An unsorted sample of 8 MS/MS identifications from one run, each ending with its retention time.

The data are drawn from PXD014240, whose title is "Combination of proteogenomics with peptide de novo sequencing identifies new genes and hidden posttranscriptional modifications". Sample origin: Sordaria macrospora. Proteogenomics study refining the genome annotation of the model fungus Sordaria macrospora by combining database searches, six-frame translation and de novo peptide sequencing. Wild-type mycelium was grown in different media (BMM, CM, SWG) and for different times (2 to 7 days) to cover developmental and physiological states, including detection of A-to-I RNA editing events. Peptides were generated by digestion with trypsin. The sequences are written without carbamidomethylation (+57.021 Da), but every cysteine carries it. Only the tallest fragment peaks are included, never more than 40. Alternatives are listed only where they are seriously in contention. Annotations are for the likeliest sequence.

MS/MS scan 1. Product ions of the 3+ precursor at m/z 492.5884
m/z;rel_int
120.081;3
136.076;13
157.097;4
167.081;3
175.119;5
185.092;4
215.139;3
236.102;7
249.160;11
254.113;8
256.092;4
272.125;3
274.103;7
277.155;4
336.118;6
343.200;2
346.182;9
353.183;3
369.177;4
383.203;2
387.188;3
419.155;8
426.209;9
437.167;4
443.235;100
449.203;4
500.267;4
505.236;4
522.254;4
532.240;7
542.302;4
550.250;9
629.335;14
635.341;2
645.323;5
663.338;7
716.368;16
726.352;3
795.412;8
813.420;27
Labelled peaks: y1+ at 175.119, y3+ at 346.182, y4+ at 443.235, y5+ at 542.302, y6+ at 629.335, y7+ at 716.368, y8+ at 813.420, b2+ at 277.155, b4+ at 449.203, b5+ at 550.250, b6+ at 663.338, y4-NH3+ at 426.209, y8-H2O+ at 795.412, b5-H2O+ at 532.240, b6-H2O+ at 645.323, a2+ at 249.160, a5+ at 522.254, a6+ at 635.341, int PS-CO at 157.097, int PS-H2O at 167.081, int PS at 185.092, int TI at 215.139, int PSS-H2O at 254.113, int GDT-H2O at 256.092, int PSS at 272.125, int GDT at 274.103, int YGD at 336.118, int GDTI at 387.188, int YGDT at 437.167, imm. Y at 136.076
Top candidate: IYGDTIPSSVPGNR
Estimated probability: 99%
RT: 41.1 min

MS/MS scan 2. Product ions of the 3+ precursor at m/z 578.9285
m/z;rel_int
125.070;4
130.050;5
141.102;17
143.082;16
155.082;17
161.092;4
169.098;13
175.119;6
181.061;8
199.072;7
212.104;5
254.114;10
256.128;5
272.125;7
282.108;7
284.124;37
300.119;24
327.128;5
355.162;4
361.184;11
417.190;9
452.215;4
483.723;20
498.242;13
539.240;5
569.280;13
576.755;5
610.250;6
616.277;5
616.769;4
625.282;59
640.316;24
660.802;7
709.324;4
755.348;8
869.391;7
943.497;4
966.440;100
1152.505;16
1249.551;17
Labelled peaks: y1+ at 175.119, y3+ at 361.184, y4+ at 498.242, y5+ at 569.280, y6+ at 640.316, y7+ at 755.348, y8+ at 869.391, y9+ at 966.440, y9++ at 483.723, y11+ at 1152.505, y11++ at 576.755, y12+ at 1249.551, y12++ at 625.282, y13++ at 660.802, y14++ at 709.324, b1+ at 130.050, y10-H2O++ at 539.240, y12-H2O++ at 616.277, y12-NH3++ at 616.769, b2-H2O+ at 199.072, b3-H2O+ at 300.119, int PA-CO at 141.102, int AA at 143.082, int PG at 155.082, int PA at 169.098, int PN at 212.104, int PGE at 284.124, int PND at 327.128, int APGE at 355.162, int PAPGE at 452.215, int PGEPND at 610.250
Top candidate: [+42.0106]-SSTPAPGEPNDAAHGER
Estimated probability: 99%
RT: 17.7 min

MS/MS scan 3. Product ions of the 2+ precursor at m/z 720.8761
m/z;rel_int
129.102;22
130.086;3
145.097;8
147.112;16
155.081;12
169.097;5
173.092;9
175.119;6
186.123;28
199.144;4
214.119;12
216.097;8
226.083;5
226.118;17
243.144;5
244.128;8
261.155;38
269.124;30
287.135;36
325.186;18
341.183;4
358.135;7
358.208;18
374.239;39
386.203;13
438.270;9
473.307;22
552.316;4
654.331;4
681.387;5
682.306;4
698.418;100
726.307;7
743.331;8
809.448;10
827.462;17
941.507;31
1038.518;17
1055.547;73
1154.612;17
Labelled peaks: y1+ at 147.112, y2+ at 261.155, y3+ at 374.239, y4+ at 473.307, y6+ at 698.418, y7+ at 827.462, y8+ at 941.507, y9+ at 1055.547, y10+ at 1154.612, b2+ at 173.092, b3+ at 287.135, b4+ at 386.203, b7+ at 743.331, y1-H2O+ at 129.102, y1-NH3+ at 130.086, y2-H2O+ at 243.144, y2-NH3+ at 244.128, y6-NH3+ at 681.387, y7-H2O+ at 809.448, y9-NH3+ at 1038.518, b2-H2O+ at 155.081, b3-H2O+ at 269.124, b7-NH3+ at 726.307, a2+ at 145.097, a4+ at 358.208, int NV-CO at 186.123, int NV at 214.119, int TN at 216.097, int PQ at 226.118, int PQV at 325.186, int NNE at 358.135, int PQVL at 438.270, int PQVLN at 552.316
Top candidate: ATNVNNEPQVLNK
Estimated probability: 99%
RT: 20.5 min

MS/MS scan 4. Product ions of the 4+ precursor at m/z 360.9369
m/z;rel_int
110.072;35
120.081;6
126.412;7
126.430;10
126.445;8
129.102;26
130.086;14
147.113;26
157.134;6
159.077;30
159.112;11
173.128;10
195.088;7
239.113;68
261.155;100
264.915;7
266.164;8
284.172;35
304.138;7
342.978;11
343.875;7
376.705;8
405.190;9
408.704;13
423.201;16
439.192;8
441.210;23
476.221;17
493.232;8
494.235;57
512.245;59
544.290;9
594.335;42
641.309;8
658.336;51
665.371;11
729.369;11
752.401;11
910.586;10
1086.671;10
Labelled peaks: y1+ at 147.113, y2+ at 284.172, y4+ at 544.290, y5+ at 658.336, y6+ at 729.369, y7++ at 408.704, b2+ at 239.113, b4+ at 441.210, b5+ at 512.245, y1-H2O+ at 129.102, y1-NH3+ at 130.086, y5-CH4SO+ at 594.335, y5-NH3+ at 641.309, y6-CH4SO+ at 665.371, y7-CH4SO+ at 752.401, y7-CH4SO++ at 376.705, b4-H2O+ at 423.201, b5-H2O+ at 494.235, int SA at 159.077, imm. H at 110.072
Top candidate: THTTAISANM[+15.9949]LHK
Estimated probability: 99%
RT: 12.1 min

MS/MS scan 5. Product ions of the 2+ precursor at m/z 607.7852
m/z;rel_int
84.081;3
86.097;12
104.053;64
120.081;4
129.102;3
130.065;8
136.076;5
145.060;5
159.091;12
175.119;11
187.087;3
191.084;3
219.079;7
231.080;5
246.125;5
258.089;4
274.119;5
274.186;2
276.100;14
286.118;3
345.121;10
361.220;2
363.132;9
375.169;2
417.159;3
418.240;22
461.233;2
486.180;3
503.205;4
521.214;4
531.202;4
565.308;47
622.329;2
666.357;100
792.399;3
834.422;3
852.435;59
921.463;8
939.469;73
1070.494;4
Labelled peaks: y1+ at 175.119, y2+ at 274.186, y3+ at 361.220, y4+ at 418.240, y5+ at 565.308, y6+ at 666.357, y7+ at 852.435, y8+ at 939.469, b2+ at 145.060, b3+ at 276.100, b4+ at 363.132, y7-H2O+ at 834.422, y8-H2O+ at 921.463, y8-H2O++ at 461.233, b3-H2O+ at 258.089, b4-H2O+ at 345.121, b5-H2O+ at 531.202, int MS-CO at 191.084, int MS at 219.079, int SW-CO at 246.125, int SW at 274.119, int SWT at 375.169, imm. M at 104.053, imm. F at 120.081, imm. W at 159.091
Top candidate: SGMSWTFGSVR
Estimated probability: 99%
RT: 53.0 min

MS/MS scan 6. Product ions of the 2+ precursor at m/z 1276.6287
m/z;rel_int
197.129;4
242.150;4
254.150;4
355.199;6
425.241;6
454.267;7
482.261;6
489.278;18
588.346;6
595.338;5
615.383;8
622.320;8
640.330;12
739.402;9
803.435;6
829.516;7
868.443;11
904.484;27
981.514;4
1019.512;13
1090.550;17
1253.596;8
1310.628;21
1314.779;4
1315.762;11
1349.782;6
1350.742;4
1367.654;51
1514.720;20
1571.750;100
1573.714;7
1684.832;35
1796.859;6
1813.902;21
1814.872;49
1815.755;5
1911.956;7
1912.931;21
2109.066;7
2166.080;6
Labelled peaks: y5+ at 489.278, y6+ at 588.346, y8+ at 803.435, y9+ at 904.484, y10+ at 1019.512, y11+ at 1090.550, y12+ at 1253.596, y13+ at 1310.628, y14+ at 1367.654, y15+ at 1514.720, y16+ at 1571.750, y17+ at 1684.832, y19+ at 1912.931, y21+ at 2109.066, y22+ at 2166.080, b7+ at 640.330, b8+ at 739.402, b9+ at 868.443, b10+ at 981.514, y18-NH3+ at 1796.859, b7-H2O+ at 622.320, int PV at 197.129, int GPV at 254.150, int VTGP at 355.199, int PVVE at 425.241
Top candidate: ADVTGPVVEIGFGGYADTSQVGSGLR
Estimated probability: 90%
RT: 79.5 min

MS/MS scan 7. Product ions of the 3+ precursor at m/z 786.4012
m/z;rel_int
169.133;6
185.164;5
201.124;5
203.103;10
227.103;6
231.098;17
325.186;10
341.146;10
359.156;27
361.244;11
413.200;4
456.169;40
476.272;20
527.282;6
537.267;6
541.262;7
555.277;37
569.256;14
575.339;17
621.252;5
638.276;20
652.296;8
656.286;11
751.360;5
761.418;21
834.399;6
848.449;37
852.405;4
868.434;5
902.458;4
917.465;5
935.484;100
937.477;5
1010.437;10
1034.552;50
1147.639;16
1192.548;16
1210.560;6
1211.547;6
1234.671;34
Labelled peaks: y3+ at 361.244, y4+ at 476.272, y5+ at 575.339, y6+ at 761.418, y7+ at 848.449, y8+ at 935.484, y9+ at 1034.552, y10+ at 1147.639, y11+ at 1234.671, b2+ at 231.098, b3+ at 359.156, b5+ at 555.277, b9+ at 1010.437, b11+ at 1210.560, y8-H2O+ at 917.465, b3-H2O+ at 341.146, b5-H2O+ at 537.267, b11-H2O+ at 1192.548, a2+ at 203.103, a5+ at 527.282, int LS at 201.124, int PE at 227.103, int QPV at 325.186, int PEND at 456.169, int PENDL at 569.256, int PVPEND at 652.296, int PENDLS at 656.286
Top candidate: TEQPVPENDLSLVSSWVDTLK
Estimated probability: 99%
RT: 98.4 min

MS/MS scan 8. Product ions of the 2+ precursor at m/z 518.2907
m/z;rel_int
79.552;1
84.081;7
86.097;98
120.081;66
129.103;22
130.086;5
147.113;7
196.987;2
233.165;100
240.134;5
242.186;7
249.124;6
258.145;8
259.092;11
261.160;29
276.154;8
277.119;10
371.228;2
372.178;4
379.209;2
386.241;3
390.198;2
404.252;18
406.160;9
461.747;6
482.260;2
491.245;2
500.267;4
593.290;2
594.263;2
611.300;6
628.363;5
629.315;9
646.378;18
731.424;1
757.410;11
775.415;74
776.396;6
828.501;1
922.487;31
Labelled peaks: y1+ at 147.113, y2+ at 276.154, y3+ at 404.252, y5+ at 646.378, y6+ at 775.415, y7+ at 922.487, y7++ at 461.747, b2+ at 261.160, b3+ at 390.198, y1-H2O+ at 129.103, y1-NH3+ at 130.086, y2-H2O+ at 258.145, y3-H2O+ at 386.241, y5-H2O+ at 628.363, y6-H2O+ at 757.410, y6-H2O++ at 379.209, a2+ at 233.165, int IK at 242.186, int FE-CO at 249.124, int EE at 259.092, int FE at 277.119, int EIK at 371.228, int EEI at 372.178, int FEE at 406.160, int EEIK at 500.267, imm. K-NH3 at 84.081, imm. L/I at 86.097, imm. F at 120.081
Top candidate: LFEEIKEK
Estimated probability: 99%
RT: 21.4 min